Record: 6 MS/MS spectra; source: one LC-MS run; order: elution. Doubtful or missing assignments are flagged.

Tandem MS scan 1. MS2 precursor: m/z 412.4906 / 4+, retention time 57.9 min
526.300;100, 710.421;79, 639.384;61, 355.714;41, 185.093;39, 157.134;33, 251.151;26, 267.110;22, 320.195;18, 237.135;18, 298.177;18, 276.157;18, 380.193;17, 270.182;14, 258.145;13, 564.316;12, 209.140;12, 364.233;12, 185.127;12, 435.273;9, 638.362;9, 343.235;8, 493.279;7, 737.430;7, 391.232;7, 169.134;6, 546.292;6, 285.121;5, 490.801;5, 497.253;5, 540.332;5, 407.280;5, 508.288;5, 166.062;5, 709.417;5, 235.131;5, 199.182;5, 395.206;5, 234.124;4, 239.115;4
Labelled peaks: {"343.235": "y3 +PVK", "490.801": "y9(2+)", "540.332": "y10(2+) +V", "237.135": "b2 +HV", "497.253": "b4 +PY", "209.140": "a2"}
Potential peptides: {"HVPYAVDRPVAVPVK": "fairly confident, 90%"}
Matched intensity: 8%
Cleavages seen: 5 of 14
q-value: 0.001
Protein match: Putative cuticle protein (BmorCPG13, C0H6E0)

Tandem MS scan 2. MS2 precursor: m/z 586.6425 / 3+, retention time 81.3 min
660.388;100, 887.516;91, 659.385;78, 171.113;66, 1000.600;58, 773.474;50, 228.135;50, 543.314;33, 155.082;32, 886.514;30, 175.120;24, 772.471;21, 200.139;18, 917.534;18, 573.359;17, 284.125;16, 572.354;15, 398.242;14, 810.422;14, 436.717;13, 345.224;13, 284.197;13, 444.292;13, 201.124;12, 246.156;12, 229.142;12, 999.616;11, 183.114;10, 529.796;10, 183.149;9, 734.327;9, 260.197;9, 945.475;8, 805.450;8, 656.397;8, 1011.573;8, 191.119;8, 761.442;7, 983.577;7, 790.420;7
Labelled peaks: {"260.197": "y2 +LK", "543.314": "y5 +PAD", "656.397": "y6 +L", "810.422": "b8"}
Potential peptides: {"KGLYYGAGYELPADLK": "fairly confident, 90%"}
Matched intensity: 7%
Cleavages seen: 4 of 15
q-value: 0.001
Probably mixed in: AVLNISQVVAR [z=2] - b2 171.113, y1 175.120, y2 246.156, b3 284.197, y3 345.224, b4 398.242, y4 444.292, y5 572.354, y6 659.385, y7 772.471, y8 886.514

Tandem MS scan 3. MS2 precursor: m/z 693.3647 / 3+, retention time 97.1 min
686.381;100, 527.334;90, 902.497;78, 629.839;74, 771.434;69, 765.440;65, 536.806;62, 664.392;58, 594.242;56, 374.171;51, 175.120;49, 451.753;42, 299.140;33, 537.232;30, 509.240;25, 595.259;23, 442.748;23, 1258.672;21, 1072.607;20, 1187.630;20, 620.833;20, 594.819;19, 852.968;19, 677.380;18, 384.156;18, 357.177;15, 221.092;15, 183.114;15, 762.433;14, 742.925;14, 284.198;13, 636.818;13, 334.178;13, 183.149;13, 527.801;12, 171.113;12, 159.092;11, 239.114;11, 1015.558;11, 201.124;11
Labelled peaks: {"175.120": "y1 +R", "527.334": "y5", "664.392": "y6 +H", "765.440": "y7 +T", "902.497": "y8 +H", "451.753": "y8(2+)", "1072.607": "y10 +GI", "536.806": "y10(2+)", "1187.630": "y11 +D", "1258.672": "y12 +A", "629.839": "y12(2+)", "686.381": "y13(2+) +I", "742.925": "y14(2+) +I", "771.434": "y15(2+) +G", "852.968": "y16(2+) +Y", "374.171": "b3 +[-17.0265]-QVY", "537.232": "b4 +Y", "442.748": "y8-18(2+)", "527.801": "y10-18(2+)", "620.833": "y12-18(2+)", "677.380": "y13-18(2+)", "762.433": "y15-18(2+)", "183.114": "a2", "509.240": "a4", "171.113": "int. GI", "221.092": "int. YG", "239.114": "int. HT", "284.198": "int. GII", "334.178": "int. YGI", "357.177": "int. IADG", "384.156": "int. YYG"}
Potential peptides: {"[-17.0265]-QVYYGIIADGIHTHPAALR": "confident, 99%"}
Matched intensity: 85%
Cleavages seen: 12 of 18
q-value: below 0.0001
Protein match: N-acetylglucosamine-6-phosphate deacetylase (A0A8R2AIC6)

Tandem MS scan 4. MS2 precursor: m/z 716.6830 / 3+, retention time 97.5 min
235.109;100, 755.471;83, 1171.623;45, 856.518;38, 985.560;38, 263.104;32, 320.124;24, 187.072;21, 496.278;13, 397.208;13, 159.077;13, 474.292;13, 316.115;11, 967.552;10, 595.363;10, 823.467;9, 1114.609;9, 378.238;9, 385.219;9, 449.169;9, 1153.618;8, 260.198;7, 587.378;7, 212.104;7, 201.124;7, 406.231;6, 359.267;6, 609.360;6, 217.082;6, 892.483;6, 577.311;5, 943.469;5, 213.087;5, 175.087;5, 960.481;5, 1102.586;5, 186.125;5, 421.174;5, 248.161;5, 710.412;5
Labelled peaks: {"248.161": "y2 +TK", "406.231": "y4 +SA", "1102.586": "y10", "159.077": "b2 +GT", "212.104": "b3-18"}
Potential peptides: {"GTADFFGVNHYTGYLVSATK": "tentative, 60%", "anything else": "tentative, 40%"}
Probably mixed in: DFGEETPALDVLK [z=2] - y2 260.198, b2 263.104, b3 320.124, y3 359.267, b4 449.169, y4 474.292, y5 587.378, y7 755.471, y8 856.518, y9 985.560, y11 1171.623

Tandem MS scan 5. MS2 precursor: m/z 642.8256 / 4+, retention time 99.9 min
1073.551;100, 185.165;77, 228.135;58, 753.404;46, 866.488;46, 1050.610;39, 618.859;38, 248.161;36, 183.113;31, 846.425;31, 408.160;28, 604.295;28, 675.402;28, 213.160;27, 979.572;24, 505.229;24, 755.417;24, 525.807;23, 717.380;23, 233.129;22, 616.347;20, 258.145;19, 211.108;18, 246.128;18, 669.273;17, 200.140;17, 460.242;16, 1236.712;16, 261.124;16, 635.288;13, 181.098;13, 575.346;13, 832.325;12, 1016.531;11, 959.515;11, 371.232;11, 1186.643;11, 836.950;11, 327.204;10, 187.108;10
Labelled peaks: {"248.161": "y2 +TK", "460.242": "y4 +PD", "616.347": "y5 +R", "753.404": "y6 +H", "866.488": "y7 +L", "979.572": "y8 +I", "1050.610": "y9 +A", "525.807": "y9(2+)", "575.346": "y10(2+) +V", "1236.712": "y11 +S", "618.859": "y11(2+)", "675.402": "y12(2+) +L", "755.417": "y13(2+) +C[+57.0215]", "836.950": "y14(2+) +Y", "228.135": "b2 +IN", "635.288": "b5 +PYM[+15.9949]", "211.108": "b2-17", "200.140": "a2", "187.108": "int. SV", "233.129": "int. PY-28", "258.145": "int. SVA", "261.124": "int. PY", "371.232": "int. LSVA", "408.160": "int. PYM[+15.9949]", "669.273": "int. PYM[+15.9949]FN"}
Potential peptides: {"INPYM[+15.9949]FNYC[+57.0215]LSVAILHRPDTK": "confident, 99%"}
Matched intensity: 59%
Cleavages seen: 14 of 20
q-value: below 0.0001

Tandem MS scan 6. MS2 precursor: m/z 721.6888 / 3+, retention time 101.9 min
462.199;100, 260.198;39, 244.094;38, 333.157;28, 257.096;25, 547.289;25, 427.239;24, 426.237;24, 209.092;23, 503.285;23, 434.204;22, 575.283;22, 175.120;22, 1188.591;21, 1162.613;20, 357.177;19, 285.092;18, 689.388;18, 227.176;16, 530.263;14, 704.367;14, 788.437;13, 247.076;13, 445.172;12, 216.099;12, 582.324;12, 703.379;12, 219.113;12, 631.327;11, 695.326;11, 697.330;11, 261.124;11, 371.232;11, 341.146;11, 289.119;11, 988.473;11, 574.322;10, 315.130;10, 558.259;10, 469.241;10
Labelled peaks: {"260.198": "y2 +LK", "689.388": "y6", "788.437": "y7 +V", "1162.613": "y10 +PNY"}
Potential peptides: {"[+42.0106]-MMDPQDKLPNYVTNVDLK": "tentative, 60%", "anything else": "tentative, 40%"}

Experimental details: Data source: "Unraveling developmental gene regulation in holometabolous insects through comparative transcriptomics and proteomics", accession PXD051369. The sample derives from Bombyx mori. Sample details: material: whole animal; time: pupa, day 3 post-pupation; stage: pupa. Cleaved with trypsin. Instrument: Orbitrap Exploris 480 (fragmentation by HCD).